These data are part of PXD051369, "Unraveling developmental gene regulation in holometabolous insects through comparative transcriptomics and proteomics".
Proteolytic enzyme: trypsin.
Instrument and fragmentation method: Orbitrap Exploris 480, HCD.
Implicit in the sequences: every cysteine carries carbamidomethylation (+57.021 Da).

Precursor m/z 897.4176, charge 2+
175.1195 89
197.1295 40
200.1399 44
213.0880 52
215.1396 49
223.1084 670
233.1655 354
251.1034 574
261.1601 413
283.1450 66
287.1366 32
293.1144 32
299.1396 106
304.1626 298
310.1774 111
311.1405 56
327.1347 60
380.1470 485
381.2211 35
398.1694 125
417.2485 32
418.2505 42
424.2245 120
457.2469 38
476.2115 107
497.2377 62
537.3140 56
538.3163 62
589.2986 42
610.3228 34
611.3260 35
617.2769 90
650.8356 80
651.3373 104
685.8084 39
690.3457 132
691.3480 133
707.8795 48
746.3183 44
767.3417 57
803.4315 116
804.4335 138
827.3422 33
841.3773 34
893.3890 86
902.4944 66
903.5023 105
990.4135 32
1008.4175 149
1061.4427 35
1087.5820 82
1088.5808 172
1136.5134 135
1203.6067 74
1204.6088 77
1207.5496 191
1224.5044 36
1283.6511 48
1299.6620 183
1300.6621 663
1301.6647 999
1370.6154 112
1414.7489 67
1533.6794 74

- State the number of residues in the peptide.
  13 amino acid residues.

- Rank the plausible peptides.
  LFYYAKDFECFYK, firm, 99%

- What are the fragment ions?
  - y2, 310.18
- y3, 457.25
- y4, 617.28
- y5, 746.32
- y6, 893.39
- y7, 1008.42
- y8, 1136.51
- y9, 1207.55
- y10, 1370.62
- y10^2+, 685.81
- y11, 1533.68
- y11^2+, 767.34
- b2, 261.16
- b3, 424.22
- y7-H2O, 990.41
- a2, 233.17
- YYA internal, 398.17

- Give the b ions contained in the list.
  b2 and b3.

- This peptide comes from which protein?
  Arylphorin (100862800, G9I6Y1), residues 111 to 123; the same sequence is also encoded elsewhere (other genes: 1).